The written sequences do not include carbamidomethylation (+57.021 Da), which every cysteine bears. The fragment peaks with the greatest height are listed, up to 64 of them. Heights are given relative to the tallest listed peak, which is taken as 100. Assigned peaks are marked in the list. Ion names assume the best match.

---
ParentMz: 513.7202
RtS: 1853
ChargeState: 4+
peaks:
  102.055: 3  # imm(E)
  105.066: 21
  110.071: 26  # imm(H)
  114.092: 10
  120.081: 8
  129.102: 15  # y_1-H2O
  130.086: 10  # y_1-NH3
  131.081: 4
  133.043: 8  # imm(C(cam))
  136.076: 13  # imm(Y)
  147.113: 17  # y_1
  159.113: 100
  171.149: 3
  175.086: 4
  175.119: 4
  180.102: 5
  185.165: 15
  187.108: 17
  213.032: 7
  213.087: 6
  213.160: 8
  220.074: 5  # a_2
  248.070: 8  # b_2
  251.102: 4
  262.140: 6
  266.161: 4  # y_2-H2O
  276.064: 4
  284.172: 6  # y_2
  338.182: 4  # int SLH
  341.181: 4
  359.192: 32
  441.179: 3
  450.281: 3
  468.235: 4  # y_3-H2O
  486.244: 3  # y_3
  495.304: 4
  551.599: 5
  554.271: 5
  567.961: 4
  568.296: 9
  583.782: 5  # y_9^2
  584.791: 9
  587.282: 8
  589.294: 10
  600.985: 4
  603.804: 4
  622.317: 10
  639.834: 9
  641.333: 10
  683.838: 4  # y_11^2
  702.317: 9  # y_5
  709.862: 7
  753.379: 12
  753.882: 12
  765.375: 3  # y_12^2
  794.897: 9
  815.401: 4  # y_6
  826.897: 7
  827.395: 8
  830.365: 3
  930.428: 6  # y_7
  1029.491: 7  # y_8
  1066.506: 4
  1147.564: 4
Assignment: SCCDYSLHVDISEW(+15.99)HK
How sure: 0.90
Molecular formula: C87H126N24O30S2 | Theoretical neutral mass: 2050.8513 Da | Precursor error: +0.2 ppm | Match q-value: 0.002 | Neutral mass: 2050.852 Da | Order not shown by the fragments: S1-C2, C3-D4, S6-L7, S12-E13

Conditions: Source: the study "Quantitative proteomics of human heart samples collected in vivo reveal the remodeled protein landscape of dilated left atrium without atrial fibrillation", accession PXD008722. Sample origin: Homo sapiens. The sample was digested using trypsin. Instrument and fragmentation method: Q Exactive, HCD.